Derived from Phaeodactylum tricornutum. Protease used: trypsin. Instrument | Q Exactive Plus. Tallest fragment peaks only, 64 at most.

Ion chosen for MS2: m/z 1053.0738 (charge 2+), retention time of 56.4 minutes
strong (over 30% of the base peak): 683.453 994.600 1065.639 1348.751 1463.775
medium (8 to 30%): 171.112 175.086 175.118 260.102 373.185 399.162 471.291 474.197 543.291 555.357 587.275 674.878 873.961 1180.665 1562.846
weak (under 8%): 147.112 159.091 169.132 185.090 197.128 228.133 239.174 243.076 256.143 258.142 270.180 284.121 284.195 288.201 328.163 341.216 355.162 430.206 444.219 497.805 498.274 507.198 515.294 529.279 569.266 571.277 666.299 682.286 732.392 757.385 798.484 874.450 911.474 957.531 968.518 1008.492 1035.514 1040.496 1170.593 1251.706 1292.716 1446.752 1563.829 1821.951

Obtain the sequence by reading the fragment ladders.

Precursor m/z 1053.0738, charge 2+, neutral mass 2104.133 Da.

In the y series, reading runs from the C-terminus and begins at water plus a proton (19.018):
y1 175.118: +156.100 = R
y2 288.201: +113.083 = L/I
y? 555.357: +267.156 = an unresolved gap
y? 683.453: +128.096 = K
y? 798.484: +115.031 = D
y? 994.600: +196.116 = a gap that may be P + V (this step gives no order)
y? 1065.639: +71.039 = A
y? 1180.665: +115.026 = D
y? 1251.706: +71.041 = A
y? 1348.751: +97.045 = P
y? 1463.775: +115.024 = D
y? 1562.846: +99.071 = V
y? 1821.951: +259.105 = a gap that may be C(+57.02) + V, or M + Q (this step gives no order)
Interval from the last y ion to the full peptide (MH+): 283.19 = an unresolved gap

b-ion ladder, read starting at the N-terminus, from a single proton (1.007):
b2 171.112: +170.105 = a gap that may be A + V, or G + L/I (this step gives no order)
b3 284.195: +113.083 = L/I
b4 341.216: +57.021 = G
b? 543.291: +202.075 = a gap that may be A + M, or D + S (this step gives no order)
b? 757.385: +214.094 = a gap that may be D + V (this step gives no order)
b? 1040.496: +283.111 = an unresolved gap

The steps fix [170.105 Da]LG[202.075 Da]VDPADA[196.116 Da]DK[267.156 Da]LR, where a mass stands for residues that they leave open. L is written for L/I.

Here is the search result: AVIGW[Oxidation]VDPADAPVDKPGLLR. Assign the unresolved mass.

- AV: calculated 170.106, observed 170.105
- W[Oxidation]: calculated 202.074, observed 202.075
- PV: calculated 196.121, observed 196.116
- PGL: calculated 267.158, observed 267.156
Total: 2104.132 Da calculated, 2104.133 Da from the precursor.

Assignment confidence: 90%
Peak labels: y13 1348.751; y6 683.453; y10 1065.639; y9 994.600; y14 1463.775; y5 555.357; y13^2 674.878; y1 175.118; b5 543.291; internal GW[Oxidation] 260.102; internal IGW[Oxidation] 373.185; y16-H2O^2 873.961; b2 171.112; y11 1180.665; y15 1562.846; internal GW[Oxidation]VD 474.197; y16-NH3^2 874.450; y17 1821.951; b4 341.216; y17^2 911.474; b3 284.195; y14^2 732.392; y7 798.484; b7 757.385; a5 515.294; internal PADA 355.162; immonium W 159.091; y12 1251.706; internal VIG 270.180; internal PV-CO 169.132; y14-NH3 1446.752; internal DPA 284.121; internal PV 197.128; y2 288.201; b10 1040.496